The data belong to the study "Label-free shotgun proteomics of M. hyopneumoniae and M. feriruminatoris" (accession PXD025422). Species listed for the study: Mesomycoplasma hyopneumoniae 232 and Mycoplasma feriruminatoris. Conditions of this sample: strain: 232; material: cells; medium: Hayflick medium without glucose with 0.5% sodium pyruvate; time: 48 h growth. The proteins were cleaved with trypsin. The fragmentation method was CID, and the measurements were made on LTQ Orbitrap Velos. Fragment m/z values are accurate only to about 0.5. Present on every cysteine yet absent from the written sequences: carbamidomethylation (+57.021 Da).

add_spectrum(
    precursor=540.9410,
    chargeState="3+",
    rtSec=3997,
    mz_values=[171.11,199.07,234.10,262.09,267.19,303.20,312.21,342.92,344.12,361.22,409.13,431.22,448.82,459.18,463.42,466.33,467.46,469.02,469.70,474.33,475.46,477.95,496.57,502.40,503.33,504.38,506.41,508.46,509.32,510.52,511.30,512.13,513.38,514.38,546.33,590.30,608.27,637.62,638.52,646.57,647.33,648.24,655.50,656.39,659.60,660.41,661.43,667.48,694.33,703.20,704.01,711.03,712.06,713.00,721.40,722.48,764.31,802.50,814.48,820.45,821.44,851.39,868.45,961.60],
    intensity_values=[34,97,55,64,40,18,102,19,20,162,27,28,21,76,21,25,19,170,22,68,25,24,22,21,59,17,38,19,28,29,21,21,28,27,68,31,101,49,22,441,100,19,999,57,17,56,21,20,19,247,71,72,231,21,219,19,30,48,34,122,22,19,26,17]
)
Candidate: VVIPEEM[Oxidation]FNSGNIR
Estimated confidence: 0.99
Lower-ranked matches: n/a
Calculated monoisotopic mass: 1619.7977 Da
Precursor error: +2.1 ppm
Cleavages seen: 8 of 13
Protein's organism: Mesomycoplasma hyopneumoniae
Fragment assignments: 171.11 (a2); 199.07 (b2); 312.21 (b3); 409.13 (b4); 459.18 (y4); 469.02 (y8-H2O++ or y8-NH3++); 477.95 (y8++); 546.33 (y5); 646.57 (y11-H2O++); 655.50 (y11++); 660.41 (y6); 661.43 (y6 isotope); 703.20 (y12-H2O++ or y12-NH3++); 712.06 (y12++); 814.48 (b7)